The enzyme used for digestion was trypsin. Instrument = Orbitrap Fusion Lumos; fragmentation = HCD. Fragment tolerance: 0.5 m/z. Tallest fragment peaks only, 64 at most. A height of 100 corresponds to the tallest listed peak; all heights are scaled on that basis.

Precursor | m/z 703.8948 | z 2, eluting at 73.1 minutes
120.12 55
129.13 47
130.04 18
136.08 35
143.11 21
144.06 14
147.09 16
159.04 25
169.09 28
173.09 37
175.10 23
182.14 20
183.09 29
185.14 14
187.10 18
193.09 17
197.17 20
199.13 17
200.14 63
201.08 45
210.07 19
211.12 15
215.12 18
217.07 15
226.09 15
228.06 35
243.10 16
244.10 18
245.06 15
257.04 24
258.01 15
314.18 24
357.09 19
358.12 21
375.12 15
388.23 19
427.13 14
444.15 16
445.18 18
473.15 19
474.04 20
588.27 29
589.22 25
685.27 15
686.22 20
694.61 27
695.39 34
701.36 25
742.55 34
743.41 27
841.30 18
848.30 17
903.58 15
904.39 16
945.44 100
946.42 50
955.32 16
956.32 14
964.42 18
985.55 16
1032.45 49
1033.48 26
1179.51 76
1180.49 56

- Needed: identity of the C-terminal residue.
  The residue is arginine (R).

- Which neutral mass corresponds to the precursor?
  Mass (neutral) 1405.775 Da, computed as (m/z − 1.00728) × 2.

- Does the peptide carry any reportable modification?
  No reportable modification.

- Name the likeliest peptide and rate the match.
  QVFSPFISQVVR
How sure: almost certain, 99%

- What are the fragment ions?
  175.10 = y1, 588.27 = y5, 701.36 = y6, 848.30 = y7, 945.44 = y8, 473.15 = y8++, 1032.45 = y9, 1179.51 = y10, 228.06 = b2, 375.12 = b3, 257.04 = y2-NH3, 210.07 = b2-H2O, 357.09 = b3-H2O, 358.12 = b3-NH3, 444.15 = b4-H2O, 445.18 = b4-NH3, 200.14 = a2, 120.12 = immonium F, 946.42 = y8 13C, 1033.48 = y9 13C, 1180.49 = y10 13C

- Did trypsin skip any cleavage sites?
  No site was missed.

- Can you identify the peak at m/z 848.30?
  Peak at m/z 848.30, assigned y7: the last 7 residues (FISQVVR), charge 1+.

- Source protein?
  Alpha-mannosidase (A0A913Y150), residues 565 to 576.